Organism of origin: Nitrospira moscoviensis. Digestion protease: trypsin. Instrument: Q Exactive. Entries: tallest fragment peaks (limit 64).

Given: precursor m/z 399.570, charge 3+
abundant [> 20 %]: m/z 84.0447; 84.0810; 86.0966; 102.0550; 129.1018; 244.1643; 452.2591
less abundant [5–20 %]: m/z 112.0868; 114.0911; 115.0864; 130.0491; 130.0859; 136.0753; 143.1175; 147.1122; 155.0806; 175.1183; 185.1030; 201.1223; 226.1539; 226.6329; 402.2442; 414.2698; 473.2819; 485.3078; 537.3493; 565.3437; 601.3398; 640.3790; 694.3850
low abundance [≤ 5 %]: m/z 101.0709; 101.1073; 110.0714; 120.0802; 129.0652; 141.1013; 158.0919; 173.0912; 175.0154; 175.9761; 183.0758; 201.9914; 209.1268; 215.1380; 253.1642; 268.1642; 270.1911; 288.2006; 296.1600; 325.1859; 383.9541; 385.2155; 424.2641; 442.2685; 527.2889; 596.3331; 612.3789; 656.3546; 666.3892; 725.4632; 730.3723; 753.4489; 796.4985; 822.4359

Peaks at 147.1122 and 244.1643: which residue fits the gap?
The observed gap, 97.0521, agrees with the residue mass of proline (P), 97.0528.

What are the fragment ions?
147.1122	y1
244.1643	y2
414.2698	y4
485.3078	y5
442.2685	y8 2+
129.1018	y1-H2O
130.0859	y1-NH3
226.1539	y2-H2O
596.3331	y6-H2O
183.0758	b2-H2O
296.1600	b3-H2O
452.2591	b4-H2O
226.6329	b4-H2O 2+
565.3437	b5-H2O
694.3850	b6-H2O
822.4359	b8-H2O
102.0550	a1
173.0912	a2
101.0709	int AG-CO
129.0652	int AG
268.1642	int GIP
270.1911	int LR
84.0447	imm. E-H2O
84.0810	imm. K-NH3
86.0966	imm. L/I
101.1073	imm. K
112.0868	imm. R-NH3

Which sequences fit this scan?
EALRIEAGIPK (firm, 99%)
Probably co-isolated: DLKIEGAANLR, 3+, precursor 400.56. Ions: y1 175.1183, y2 288.2006, y3 402.2442, y4 473.2819, y6 601.3398, b6 656.3546